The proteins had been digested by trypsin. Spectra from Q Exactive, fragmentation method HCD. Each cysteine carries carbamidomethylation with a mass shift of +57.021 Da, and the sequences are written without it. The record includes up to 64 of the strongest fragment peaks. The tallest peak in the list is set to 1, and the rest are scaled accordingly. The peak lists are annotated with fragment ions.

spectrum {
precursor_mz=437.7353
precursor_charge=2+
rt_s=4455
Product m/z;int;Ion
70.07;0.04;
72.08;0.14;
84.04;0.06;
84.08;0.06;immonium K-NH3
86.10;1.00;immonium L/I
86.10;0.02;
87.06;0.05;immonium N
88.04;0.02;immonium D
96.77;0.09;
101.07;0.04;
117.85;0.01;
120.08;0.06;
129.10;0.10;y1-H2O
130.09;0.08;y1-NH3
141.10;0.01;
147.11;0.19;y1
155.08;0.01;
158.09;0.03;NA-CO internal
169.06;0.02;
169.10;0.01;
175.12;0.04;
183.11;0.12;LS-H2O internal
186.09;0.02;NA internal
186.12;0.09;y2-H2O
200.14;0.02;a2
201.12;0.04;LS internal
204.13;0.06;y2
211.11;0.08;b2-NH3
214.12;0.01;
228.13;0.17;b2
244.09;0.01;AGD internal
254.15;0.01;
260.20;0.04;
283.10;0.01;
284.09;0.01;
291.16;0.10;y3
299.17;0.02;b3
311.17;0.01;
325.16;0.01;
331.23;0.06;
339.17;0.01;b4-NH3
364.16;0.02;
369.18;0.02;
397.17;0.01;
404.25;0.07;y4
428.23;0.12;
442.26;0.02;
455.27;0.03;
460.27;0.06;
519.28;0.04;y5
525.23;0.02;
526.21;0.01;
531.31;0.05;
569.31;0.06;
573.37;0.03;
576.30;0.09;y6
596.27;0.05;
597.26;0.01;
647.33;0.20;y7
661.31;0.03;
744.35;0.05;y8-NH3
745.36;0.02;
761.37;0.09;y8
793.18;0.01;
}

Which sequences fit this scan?
LNAGDLSGK
Assignment confidence: almost certain
Other candidates: nothing close

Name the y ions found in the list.
y1, y2, y3, y4, y5, y6, y7 and y8.

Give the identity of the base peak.
The ion immonium L/I accounts for m/z 86.10: the immonium ion of leucine or isoleucine.

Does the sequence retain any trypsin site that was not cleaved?
No site was missed.

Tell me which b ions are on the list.
b2 and b3.